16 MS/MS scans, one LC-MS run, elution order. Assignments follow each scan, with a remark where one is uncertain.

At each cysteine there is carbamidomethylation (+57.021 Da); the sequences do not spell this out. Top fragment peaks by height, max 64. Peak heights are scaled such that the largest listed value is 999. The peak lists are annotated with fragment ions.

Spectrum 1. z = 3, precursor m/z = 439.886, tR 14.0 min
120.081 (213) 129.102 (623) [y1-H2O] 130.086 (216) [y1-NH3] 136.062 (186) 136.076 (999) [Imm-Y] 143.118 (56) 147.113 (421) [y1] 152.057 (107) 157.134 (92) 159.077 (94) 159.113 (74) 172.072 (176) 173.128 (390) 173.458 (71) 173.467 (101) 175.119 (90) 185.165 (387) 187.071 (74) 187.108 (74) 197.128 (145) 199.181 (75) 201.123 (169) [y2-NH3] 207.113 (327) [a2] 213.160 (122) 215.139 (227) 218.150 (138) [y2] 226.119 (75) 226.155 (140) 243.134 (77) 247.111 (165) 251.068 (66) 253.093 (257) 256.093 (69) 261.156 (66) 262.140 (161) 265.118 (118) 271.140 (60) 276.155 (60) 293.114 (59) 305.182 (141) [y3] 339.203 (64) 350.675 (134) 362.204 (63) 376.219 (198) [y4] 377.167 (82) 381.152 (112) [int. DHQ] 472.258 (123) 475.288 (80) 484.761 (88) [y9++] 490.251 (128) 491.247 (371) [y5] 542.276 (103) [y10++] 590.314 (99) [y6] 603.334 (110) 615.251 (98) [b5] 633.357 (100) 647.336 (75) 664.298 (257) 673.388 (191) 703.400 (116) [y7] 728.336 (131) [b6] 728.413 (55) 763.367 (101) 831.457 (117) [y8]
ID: AYDHQLVDASAK
ID confidence: 0.99
Competing matches: none close
Modified residues: none; Formula: C57H88N16O20; Bond coverage: 10 of 11

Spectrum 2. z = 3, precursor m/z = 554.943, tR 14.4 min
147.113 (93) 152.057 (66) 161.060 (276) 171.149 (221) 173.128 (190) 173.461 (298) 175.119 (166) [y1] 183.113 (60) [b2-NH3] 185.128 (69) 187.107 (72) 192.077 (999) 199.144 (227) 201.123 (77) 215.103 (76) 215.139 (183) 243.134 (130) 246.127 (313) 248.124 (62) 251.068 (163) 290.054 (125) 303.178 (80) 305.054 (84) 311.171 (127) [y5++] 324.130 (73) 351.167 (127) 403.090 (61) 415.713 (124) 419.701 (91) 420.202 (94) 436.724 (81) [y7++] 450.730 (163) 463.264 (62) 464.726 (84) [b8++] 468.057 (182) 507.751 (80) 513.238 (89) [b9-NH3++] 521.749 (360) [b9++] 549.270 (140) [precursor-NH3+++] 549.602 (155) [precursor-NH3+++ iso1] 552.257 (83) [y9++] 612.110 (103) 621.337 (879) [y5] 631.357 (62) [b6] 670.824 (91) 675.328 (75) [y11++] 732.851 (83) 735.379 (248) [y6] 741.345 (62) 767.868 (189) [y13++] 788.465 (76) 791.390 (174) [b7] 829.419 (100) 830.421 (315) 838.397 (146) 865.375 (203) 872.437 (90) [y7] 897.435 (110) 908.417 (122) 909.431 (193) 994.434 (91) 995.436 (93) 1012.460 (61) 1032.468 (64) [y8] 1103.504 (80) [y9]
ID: KANFVACHNPSYVR
ID confidence: 0.99
Competing matches: none close
Modified residues: only the fixed ones; Formula: C73H111N23O20S; Bond coverage: 8 of 13

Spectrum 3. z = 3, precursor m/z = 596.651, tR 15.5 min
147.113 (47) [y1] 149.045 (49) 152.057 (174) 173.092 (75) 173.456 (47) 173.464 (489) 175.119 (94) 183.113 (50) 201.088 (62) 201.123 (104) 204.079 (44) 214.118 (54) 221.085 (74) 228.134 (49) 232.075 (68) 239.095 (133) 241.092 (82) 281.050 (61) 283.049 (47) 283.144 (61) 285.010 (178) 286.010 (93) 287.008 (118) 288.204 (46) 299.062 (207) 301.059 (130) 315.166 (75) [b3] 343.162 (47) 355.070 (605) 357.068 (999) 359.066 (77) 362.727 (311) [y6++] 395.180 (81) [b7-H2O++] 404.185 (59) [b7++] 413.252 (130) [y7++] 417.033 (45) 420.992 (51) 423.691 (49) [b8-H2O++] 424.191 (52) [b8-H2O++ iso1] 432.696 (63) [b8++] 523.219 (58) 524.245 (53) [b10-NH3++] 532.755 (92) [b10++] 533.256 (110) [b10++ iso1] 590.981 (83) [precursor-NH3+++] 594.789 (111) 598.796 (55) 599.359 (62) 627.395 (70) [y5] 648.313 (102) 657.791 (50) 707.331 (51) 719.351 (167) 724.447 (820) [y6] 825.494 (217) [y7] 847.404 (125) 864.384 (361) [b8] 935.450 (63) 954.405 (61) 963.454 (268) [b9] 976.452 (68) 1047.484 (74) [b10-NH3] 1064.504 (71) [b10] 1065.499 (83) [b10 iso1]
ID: KGENYNTGVTPNLRPK
ID confidence: 0.90
Competing matches: none close
Modified residues: none; Formula: C77H126N24O25; Bond coverage: 7 of 15

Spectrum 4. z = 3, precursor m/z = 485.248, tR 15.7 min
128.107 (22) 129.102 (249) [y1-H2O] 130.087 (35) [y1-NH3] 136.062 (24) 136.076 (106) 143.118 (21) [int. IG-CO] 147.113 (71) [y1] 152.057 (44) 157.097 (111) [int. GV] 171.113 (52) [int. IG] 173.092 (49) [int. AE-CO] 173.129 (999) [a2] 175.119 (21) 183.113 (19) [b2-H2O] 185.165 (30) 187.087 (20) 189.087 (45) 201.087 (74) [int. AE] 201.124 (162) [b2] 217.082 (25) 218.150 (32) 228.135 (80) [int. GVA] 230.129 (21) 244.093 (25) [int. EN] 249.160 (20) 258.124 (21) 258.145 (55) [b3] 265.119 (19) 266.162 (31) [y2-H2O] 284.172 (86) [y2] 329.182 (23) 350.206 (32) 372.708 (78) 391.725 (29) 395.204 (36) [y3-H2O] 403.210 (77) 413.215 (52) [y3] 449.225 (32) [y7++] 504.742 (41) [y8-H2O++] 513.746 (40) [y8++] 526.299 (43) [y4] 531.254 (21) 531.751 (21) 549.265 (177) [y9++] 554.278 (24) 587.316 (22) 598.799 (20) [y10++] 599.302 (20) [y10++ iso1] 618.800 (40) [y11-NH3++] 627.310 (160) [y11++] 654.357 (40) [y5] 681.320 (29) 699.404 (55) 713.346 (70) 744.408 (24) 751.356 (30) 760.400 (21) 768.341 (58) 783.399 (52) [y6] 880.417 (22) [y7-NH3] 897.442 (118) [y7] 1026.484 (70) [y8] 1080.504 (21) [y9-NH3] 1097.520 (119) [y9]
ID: SIGVAENEQIEHK
ID confidence: 0.99
Competing matches: none close
Modified residues: none; Formula: C61H100N18O23; Bond coverage: 11 of 12

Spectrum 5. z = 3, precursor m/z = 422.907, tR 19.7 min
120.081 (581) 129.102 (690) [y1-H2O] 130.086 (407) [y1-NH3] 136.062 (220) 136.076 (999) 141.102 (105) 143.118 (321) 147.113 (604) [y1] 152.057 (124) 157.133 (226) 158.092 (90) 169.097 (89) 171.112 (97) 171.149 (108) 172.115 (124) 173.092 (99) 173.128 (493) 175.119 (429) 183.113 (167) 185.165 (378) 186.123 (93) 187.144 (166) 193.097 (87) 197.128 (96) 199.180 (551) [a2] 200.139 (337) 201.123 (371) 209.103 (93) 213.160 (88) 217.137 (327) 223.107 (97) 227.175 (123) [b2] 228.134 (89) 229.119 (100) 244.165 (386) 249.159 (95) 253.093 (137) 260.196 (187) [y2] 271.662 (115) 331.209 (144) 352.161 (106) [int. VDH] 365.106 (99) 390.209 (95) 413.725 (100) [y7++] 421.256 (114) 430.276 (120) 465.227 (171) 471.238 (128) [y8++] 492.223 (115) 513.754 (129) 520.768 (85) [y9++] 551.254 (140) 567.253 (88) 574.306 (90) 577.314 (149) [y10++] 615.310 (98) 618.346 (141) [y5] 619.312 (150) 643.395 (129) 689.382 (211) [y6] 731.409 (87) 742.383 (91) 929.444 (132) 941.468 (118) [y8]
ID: ILVDHAEQTIK
ID confidence: 0.99
Competing matches: none close
Modified residues: none; Formula: C56H95N15O18; Bond coverage: 8 of 10

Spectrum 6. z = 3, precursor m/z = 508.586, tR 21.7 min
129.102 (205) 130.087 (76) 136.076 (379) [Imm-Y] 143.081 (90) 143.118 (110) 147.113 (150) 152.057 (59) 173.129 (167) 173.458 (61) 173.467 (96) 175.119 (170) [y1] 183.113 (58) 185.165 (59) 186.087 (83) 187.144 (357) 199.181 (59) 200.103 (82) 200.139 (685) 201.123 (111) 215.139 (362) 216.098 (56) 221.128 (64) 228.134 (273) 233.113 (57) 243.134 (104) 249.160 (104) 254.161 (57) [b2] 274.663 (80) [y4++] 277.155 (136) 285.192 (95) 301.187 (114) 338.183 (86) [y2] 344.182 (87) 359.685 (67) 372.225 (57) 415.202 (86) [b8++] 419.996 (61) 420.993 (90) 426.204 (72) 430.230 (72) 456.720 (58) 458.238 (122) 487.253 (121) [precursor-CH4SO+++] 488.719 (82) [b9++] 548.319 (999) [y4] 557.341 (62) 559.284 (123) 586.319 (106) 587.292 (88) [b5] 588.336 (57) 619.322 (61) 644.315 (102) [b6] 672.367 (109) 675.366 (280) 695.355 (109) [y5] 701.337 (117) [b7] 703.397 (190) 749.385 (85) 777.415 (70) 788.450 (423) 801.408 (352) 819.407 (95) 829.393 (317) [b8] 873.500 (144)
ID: RPGFEGGQM(ox)PLYR
ID confidence: 0.99
Competing matches: none close
Modified residues: oxidation on M9; Formula: C67H102N20O19S; Bond coverage: 8 of 12

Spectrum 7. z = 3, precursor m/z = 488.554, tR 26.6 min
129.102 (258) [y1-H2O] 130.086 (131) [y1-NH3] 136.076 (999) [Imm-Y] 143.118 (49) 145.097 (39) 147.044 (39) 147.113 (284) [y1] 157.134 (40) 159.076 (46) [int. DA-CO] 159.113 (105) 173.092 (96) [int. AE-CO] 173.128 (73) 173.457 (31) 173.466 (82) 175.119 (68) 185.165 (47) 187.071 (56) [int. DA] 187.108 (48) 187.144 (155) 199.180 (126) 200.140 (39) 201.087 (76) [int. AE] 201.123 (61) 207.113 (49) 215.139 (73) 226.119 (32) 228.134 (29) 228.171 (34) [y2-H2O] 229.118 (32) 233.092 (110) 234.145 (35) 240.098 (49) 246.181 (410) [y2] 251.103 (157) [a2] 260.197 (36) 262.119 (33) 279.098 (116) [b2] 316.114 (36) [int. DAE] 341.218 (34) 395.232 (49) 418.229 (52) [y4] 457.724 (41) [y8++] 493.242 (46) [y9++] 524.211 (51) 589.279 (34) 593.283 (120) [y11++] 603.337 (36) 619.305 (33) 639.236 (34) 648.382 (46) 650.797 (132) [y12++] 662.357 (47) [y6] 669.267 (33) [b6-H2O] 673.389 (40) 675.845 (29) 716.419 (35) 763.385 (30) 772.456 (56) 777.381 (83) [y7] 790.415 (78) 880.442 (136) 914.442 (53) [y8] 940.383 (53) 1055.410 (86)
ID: YDAEAHDMIGDVK
ID confidence: 0.99
Competing matches: none close
Modified residues: none; Formula: C62H94N16O23S; Bond coverage: 9 of 12

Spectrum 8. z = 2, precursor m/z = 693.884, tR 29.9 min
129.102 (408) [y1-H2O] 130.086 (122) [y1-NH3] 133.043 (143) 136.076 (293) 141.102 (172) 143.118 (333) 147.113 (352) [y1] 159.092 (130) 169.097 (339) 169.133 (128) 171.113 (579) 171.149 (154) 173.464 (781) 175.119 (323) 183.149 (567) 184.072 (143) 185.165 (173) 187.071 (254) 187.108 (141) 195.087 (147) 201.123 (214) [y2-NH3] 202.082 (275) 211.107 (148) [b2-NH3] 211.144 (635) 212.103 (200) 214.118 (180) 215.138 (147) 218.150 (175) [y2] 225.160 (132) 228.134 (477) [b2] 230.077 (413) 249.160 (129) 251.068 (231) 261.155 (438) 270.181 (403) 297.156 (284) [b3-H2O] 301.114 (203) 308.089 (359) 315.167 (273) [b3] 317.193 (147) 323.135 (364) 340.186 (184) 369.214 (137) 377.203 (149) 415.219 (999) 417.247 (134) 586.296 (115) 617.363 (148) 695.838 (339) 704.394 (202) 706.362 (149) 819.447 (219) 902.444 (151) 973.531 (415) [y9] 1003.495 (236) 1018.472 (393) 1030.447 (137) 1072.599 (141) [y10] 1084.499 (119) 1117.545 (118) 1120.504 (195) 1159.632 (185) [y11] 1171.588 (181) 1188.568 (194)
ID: INSVNDTQALIAK
ID confidence: 0.90
Competing matches: none close
Modified residues: none; Formula: C59H103N17O21; Bond coverage: 5 of 12
Probable second peptide in the scan: VAVVGGGNVAMDAAR (2+), giving 171.113 -> b2, 175.119 -> y1, 270.181 -> b3, 317.193 -> y3, 1018.472 -> y11, 1117.545 -> y12

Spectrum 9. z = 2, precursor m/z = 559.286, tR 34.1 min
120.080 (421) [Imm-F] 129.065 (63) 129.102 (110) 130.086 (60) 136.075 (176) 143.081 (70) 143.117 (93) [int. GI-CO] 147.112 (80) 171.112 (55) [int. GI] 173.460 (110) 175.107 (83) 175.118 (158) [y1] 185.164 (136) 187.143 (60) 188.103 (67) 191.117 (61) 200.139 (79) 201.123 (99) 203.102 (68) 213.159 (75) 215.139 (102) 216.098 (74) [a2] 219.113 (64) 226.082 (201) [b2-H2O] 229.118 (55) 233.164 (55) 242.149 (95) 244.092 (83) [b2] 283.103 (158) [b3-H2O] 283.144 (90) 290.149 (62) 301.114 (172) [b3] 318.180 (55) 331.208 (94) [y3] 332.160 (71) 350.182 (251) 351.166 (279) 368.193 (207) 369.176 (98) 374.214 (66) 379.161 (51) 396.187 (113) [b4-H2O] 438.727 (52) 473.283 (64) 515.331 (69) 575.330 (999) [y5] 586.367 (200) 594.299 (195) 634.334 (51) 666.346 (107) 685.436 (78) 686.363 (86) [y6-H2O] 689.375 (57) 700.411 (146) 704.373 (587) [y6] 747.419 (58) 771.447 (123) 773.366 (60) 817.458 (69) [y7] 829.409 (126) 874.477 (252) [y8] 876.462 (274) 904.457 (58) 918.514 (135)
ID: ENGIEPFGVR
ID confidence: 0.99
Competing matches: none close
Modified residues: none; Formula: C49H76N14O16; Bond coverage: 6 of 9

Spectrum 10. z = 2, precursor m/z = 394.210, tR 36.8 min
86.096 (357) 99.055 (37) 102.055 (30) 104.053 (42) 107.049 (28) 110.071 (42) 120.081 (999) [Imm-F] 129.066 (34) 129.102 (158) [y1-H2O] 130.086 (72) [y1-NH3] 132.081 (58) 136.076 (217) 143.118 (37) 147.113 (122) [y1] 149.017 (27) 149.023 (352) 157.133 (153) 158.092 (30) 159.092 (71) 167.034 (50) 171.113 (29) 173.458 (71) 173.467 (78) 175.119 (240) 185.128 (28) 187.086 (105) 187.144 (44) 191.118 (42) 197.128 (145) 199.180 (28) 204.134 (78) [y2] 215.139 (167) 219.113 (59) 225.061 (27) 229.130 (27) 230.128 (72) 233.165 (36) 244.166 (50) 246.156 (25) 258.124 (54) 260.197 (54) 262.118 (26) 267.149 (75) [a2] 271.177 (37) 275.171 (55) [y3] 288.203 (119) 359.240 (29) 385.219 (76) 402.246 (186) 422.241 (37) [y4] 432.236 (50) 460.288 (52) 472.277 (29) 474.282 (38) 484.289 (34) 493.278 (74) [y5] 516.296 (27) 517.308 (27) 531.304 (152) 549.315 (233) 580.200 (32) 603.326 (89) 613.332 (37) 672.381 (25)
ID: FFAFAGK
ID confidence: 0.98
Competing matches: none close
Modified residues: none; Formula: C41H54N8O8; Bond coverage: 5 of 6

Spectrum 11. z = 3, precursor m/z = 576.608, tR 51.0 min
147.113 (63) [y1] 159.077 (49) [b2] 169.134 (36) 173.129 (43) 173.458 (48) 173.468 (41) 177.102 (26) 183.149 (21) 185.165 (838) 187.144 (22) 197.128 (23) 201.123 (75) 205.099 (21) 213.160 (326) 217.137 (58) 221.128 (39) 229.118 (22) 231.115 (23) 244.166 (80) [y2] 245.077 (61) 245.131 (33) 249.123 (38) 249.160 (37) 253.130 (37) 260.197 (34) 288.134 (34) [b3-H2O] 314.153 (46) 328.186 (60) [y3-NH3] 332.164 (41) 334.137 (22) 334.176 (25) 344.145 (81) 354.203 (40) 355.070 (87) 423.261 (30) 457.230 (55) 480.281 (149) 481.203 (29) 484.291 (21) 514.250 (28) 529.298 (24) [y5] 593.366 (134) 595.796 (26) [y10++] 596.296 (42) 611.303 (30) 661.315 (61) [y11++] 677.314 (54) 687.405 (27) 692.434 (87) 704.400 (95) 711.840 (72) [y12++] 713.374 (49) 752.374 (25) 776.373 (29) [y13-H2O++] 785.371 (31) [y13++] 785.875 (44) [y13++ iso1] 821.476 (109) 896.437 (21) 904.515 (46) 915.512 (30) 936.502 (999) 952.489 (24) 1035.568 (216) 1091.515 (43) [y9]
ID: GTFTMVFDHYSPTPK
ID confidence: 0.90
Competing matches: none close
Modified residues: none; Formula: C80H114N18O23S; Bond coverage: 8 of 14

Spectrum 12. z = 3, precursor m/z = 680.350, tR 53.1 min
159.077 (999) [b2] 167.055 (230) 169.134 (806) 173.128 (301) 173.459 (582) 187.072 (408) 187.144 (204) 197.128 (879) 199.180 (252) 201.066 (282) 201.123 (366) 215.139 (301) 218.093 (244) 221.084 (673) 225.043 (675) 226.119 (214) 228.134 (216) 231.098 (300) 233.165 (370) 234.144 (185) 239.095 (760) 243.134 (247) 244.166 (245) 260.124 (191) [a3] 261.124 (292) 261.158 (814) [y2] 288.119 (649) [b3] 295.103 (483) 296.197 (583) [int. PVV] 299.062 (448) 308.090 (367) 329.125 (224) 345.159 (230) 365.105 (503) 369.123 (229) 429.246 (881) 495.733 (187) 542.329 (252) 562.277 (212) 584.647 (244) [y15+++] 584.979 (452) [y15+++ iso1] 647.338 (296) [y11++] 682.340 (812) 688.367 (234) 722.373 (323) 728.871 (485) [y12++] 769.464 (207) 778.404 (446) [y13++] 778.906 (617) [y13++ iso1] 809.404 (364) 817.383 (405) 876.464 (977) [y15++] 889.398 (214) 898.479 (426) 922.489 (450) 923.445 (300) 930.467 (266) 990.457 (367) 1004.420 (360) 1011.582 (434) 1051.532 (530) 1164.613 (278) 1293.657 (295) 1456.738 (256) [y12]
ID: TGEPVVYTFDDKLDVVNK
ID confidence: 0.90
Competing matches: none close
Modified residues: none; Formula: C92H143N21O31; Bond coverage: 6 of 17

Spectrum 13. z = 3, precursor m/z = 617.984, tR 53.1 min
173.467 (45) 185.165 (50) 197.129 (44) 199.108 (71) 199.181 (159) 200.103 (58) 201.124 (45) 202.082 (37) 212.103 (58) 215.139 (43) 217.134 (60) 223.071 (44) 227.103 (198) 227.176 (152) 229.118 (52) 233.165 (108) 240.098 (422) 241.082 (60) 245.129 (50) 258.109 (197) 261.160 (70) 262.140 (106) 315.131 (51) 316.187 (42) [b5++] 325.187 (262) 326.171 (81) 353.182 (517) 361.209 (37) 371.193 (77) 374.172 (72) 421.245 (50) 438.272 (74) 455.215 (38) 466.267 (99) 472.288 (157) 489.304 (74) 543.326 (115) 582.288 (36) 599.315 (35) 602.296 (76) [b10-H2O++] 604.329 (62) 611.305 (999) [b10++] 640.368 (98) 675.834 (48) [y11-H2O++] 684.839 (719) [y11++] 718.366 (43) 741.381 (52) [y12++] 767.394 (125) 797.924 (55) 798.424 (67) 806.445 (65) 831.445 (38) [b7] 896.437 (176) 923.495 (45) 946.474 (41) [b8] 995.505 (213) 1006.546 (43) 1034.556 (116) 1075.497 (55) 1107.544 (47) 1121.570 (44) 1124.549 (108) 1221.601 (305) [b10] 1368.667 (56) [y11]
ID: RDVLFAEDQFNALWK
ID confidence: 0.90
Competing matches: none close
Modified residues: none; Formula: C86H126N22O24; Bond coverage: 6 of 14

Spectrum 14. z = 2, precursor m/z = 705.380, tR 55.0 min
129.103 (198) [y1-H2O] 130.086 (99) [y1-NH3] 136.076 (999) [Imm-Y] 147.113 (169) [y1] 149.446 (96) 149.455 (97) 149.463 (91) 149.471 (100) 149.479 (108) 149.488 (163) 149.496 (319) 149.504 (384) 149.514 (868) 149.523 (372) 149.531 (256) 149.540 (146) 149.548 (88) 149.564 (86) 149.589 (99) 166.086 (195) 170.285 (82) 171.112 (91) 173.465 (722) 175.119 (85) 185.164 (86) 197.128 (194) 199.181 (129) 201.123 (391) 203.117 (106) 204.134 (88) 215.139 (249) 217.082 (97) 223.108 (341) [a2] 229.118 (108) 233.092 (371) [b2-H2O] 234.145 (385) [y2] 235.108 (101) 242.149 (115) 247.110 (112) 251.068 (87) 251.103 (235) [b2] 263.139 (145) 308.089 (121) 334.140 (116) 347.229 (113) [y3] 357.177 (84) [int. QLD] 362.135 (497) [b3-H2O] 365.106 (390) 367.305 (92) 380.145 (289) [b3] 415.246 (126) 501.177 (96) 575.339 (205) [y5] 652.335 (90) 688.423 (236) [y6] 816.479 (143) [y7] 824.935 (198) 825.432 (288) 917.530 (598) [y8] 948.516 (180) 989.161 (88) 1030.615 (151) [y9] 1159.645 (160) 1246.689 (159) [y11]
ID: YSELTQLDLISK
ID confidence: 0.99
Competing matches: none close
Modified residues: none; Formula: C63H104N14O22; Bond coverage: 10 of 11

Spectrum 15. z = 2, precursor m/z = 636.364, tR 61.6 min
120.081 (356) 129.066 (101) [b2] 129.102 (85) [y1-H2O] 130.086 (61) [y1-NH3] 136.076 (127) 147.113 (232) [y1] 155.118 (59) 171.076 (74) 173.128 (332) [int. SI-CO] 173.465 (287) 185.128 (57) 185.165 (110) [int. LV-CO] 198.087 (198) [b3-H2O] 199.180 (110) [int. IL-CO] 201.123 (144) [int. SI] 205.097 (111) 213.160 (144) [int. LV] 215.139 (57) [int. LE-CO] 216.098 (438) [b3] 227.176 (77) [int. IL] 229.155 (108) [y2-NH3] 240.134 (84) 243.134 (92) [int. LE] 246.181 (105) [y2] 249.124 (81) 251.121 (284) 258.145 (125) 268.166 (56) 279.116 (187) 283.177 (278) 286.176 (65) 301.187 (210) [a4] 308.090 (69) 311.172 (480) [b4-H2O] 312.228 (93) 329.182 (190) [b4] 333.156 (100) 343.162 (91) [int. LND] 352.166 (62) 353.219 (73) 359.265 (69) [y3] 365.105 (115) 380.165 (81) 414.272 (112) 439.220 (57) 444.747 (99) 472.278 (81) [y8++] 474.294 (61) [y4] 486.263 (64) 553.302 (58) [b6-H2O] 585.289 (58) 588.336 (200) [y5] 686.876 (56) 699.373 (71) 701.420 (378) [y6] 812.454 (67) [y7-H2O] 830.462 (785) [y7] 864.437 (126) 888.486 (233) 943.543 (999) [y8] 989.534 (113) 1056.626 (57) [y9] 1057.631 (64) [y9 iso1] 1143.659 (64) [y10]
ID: GASILELNDLVK
ID confidence: 0.99
Competing matches: none close
Modified residues: none; Formula: C56H98N14O19; Bond coverage: 10 of 11

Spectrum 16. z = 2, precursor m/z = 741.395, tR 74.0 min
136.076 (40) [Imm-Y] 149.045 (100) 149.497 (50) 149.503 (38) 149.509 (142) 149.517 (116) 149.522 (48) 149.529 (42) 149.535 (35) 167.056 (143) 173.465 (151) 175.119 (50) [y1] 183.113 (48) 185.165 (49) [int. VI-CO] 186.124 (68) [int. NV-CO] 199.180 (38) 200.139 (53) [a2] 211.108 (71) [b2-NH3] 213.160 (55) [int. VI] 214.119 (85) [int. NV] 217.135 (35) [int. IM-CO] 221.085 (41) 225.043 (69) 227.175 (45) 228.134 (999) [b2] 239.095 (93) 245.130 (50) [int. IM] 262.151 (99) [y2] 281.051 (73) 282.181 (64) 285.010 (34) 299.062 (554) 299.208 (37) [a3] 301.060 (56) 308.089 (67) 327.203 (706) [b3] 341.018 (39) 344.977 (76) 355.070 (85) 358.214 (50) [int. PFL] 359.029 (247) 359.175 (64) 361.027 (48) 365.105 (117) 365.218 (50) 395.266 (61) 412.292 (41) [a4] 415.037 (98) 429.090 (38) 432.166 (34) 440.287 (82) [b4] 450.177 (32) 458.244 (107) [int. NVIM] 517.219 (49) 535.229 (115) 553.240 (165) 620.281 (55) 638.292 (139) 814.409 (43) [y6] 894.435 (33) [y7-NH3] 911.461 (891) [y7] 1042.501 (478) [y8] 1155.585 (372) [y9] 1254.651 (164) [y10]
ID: LNVIMPFLYESR
ID confidence: 0.50
Competing matches: INVIMPFLYESR (0.50)
Mass alone cannot separate the I and L versions.

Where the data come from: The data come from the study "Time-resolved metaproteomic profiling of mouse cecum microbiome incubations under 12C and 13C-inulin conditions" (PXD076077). Proteolysis was carried out with trypsin. Fragment spectra were generated by HCD and measured on Orbitrap Fusion.